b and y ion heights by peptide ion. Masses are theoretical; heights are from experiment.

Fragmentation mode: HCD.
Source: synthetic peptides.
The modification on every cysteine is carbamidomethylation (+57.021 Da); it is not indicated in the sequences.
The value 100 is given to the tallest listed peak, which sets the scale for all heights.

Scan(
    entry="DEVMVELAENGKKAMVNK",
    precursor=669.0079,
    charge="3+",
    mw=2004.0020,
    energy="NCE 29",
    data=[(147.113, 66, "y1"), (245.077, 100, "b2"), (261.156, 8, "y2"), (344.145, 33, "b3"), (475.186, 6, "b4"), (595.322, 17, "y11²⁺"), (651.864, 19, "y12²⁺"), (716.385, 39, "y13²⁺"), (765.919, 50, "y14²⁺"), (831.439, 60, "y15²⁺"), (872.934, 11, "b16²⁺"), (880.974, 21, "y16²⁺")]
)

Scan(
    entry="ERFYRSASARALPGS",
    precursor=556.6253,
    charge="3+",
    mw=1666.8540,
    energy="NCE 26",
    data=[(106.050, 41, "y1"), (260.124, 100, "y3"), (376.696, 66, "b5²⁺"), (691.862, 47, "y13²⁺"), (829.453, 17, "y9"), (916.485, 19, "y10")]
)

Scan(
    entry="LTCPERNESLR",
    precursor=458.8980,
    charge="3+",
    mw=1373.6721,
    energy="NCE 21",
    data=[(175.119, 1, "y1"), (215.139, 14, "b2"), (375.170, 2, "b3"), (375.235, 1, "y3"), (387.714, 1, "y6²⁺"), (452.236, 1, "y7²⁺"), (500.762, 47, "y8²⁺"), (580.777, 100, "y9²⁺"), (618.321, 1, "y5"), (631.301, 51, "y10²⁺")]
)

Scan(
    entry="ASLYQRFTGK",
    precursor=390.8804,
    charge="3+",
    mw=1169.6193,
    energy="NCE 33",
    data=[(147.113, 40, "y1"), (159.076, 23, "b2"), (204.134, 30, "y2"), (305.182, 13, "y3"), (360.195, 5, "b6²⁺"), (368.709, 22, "y6²⁺"), (450.240, 74, "y7²⁺"), (452.250, 7, "y4"), (506.782, 22, "y8²⁺"), (550.298, 16, "y9²⁺"), (608.352, 27, "y5"), (719.383, 32, "b6"), (736.410, 71, "y6"), (866.452, 8, "b7"), (899.473, 100, "y7")]
)

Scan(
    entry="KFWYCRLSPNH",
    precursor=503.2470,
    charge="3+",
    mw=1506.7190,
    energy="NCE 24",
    data=[(156.077, 95, "y1"), (276.171, 7, "b2"), (367.172, 10, "y3"), (523.745, 12, "y8²⁺"), (571.284, 7, "b8²⁺"), (616.785, 74, "y9²⁺"), (625.313, 7, "b4"), (676.832, 41, "b10²⁺"), (690.319, 100, "y10²⁺")]
)

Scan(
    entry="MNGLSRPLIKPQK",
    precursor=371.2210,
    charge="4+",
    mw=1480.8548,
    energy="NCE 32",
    data=[(147.113, 17, "y1"), (186.616, 6, "y3²⁺"), (246.091, 6, "b2"), (250.663, 2, "y4²⁺"), (275.171, 8, "y2"), (356.229, 7, "y9³⁺"), (372.224, 100, "y3"), (393.924, 3, "y10³⁺"), (412.274, 7, "y7²⁺"), (412.931, 5, "y11³⁺"), (490.324, 5, "y8²⁺"), (500.319, 22, "y4"), (533.840, 92, "y9²⁺"), (590.382, 12, "y10²⁺"), (613.403, 8, "y5"), (618.893, 28, "y11²⁺"), (726.487, 3, "y6"), (823.540, 12, "y7")]
)

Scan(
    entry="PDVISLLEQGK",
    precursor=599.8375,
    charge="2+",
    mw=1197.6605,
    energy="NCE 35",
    data=[(147.113, 27, "y1"), (204.134, 12, "y2"), (213.087, 100, "b2"), (312.155, 81, "b3"), (332.193, 23, "y3"), (425.239, 13, "b4"), (461.235, 22, "y4"), (574.320, 22, "y5"), (687.404, 14, "y6"), (774.436, 46, "y7"), (887.520, 27, "y8"), (986.588, 16, "y9"), (1101.615, 14, "y10")]
)

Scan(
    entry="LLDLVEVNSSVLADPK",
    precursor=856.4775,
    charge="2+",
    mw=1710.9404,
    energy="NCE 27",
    data=[(147.113, 2, "y1"), (227.175, 21, "b2"), (244.166, 51, "y2"), (342.202, 100, "b3"), (359.193, 15, "y3"), (430.230, 10, "y4"), (455.286, 41, "b4"), (543.314, 15, "y5"), (554.355, 26, "b5"), (579.804, 1, "y11²⁺"), (629.338, 2, "y12²⁺"), (642.382, 5, "y6"), (683.397, 20, "b6"), (685.880, 1, "y13²⁺"), (729.414, 10, "y7"), (743.393, 1, "y14²⁺"), (782.466, 11, "b7"), (799.935, 1, "y15²⁺"), (816.446, 17, "y8"), (896.509, 2, "b8"), (930.489, 56, "y9"), (983.541, 3, "b9"), (1029.557, 43, "y10"), (1070.573, 1, "b10"), (1158.600, 94, "y11"), (1169.641, 2, "b11"), (1257.668, 38, "y12"), (1282.725, 1, "b12"), (1353.762, 1, "b13"), (1370.753, 7, "y13"), (1468.789, 2, "b14"), (1485.780, 13, "y14"), (1598.864, 1, "y15")]
)

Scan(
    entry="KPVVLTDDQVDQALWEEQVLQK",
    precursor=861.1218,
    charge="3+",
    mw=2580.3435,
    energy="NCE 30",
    data=[(147.113, 36, "y1"), (275.171, 25, "y2"), (388.255, 33, "y3"), (424.292, 25, "b4"), (487.324, 12, "y4"), (498.772, 15, "b9²⁺"), (530.277, 14, "y8²⁺"), (537.376, 17, "b5"), (605.819, 20, "b11²⁺"), (615.382, 17, "y5"), (669.849, 21, "b12²⁺"), (705.367, 51, "b13²⁺"), (744.425, 33, "y6"), (868.477, 18, "b8"), (873.468, 66, "y7"), (996.536, 43, "b9"), (1059.547, 100, "y8"), (1095.604, 25, "b10"), (1097.555, 18, "b19²⁺"), (1172.631, 38, "y9"), (1210.631, 19, "b11"), (1409.727, 20, "b13"), (1522.811, 17, "b14")]
)

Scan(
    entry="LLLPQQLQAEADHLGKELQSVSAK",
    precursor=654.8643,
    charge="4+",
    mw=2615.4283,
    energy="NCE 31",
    data=[(147.113, 4, "y1"), (218.150, 1, "y2"), (227.175, 68, "b2"), (305.182, 3, "y3"), (340.259, 8, "b3"), (404.250, 1, "y4"), (432.914, 1, "y12³⁺"), (491.282, 3, "y5"), (494.935, 2, "y14³⁺"), (495.285, 1, "y9²⁺"), (523.796, 2, "y10²⁺"), (561.628, 2, "y16³⁺"), (580.338, 4, "y11²⁺"), (604.315, 1, "y17³⁺"), (619.341, 2, "y6"), (642.009, 2, "y18³⁺"), (648.867, 6, "y12²⁺"), (684.695, 1, "y19³⁺"), (693.429, 3, "b6"), (706.381, 2, "y13²⁺"), (727.382, 3, "y20³⁺"), (732.425, 2, "y7"), (741.899, 5, "y14²⁺"), (759.733, 100, "y21³⁺"), (797.427, 25, "y22³⁺"), (806.420, 5, "y15²⁺"), (841.939, 13, "y16²⁺"), (861.468, 3, "y8"), (905.968, 9, "y17²⁺"), (962.510, 8, "y18²⁺"), (1026.540, 10, "y19²⁺"), (1046.584, 5, "y10"), (1090.569, 2, "y20²⁺"), (1159.668, 1, "y11")]
)

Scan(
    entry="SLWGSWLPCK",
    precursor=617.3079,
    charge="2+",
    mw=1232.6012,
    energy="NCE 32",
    data=[(147.113, 4, "y1"), (201.123, 10, "b2"), (307.143, 11, "y2"), (387.203, 3, "b3"), (404.196, 100, "y3"), (444.224, 8, "b4"), (517.280, 14, "y4"), (531.256, 1, "b5"), (703.360, 7, "y5"), (717.336, 1, "b6"), (790.392, 9, "y6"), (830.420, 2, "b7"), (847.413, 32, "y7"), (1033.492, 19, "y8")]
)

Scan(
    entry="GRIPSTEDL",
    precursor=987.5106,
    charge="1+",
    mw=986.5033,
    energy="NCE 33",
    data=[(214.130, 21, "b2"), (327.214, 15, "b3"), (661.304, 48, "y6"), (741.389, 16, "b7"), (774.388, 8, "y7"), (856.416, 100, "b8")]
)

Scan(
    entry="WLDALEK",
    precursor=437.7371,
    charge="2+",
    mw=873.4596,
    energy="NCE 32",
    data=[(147.113, 44, "y1"), (230.642, 1, "y4²⁺"), (276.155, 57, "y2"), (389.239, 29, "y3"), (460.277, 53, "y4"), (486.235, 2, "b4"), (575.304, 100, "y5"), (599.319, 1, "b5"), (688.388, 93, "y6")]
)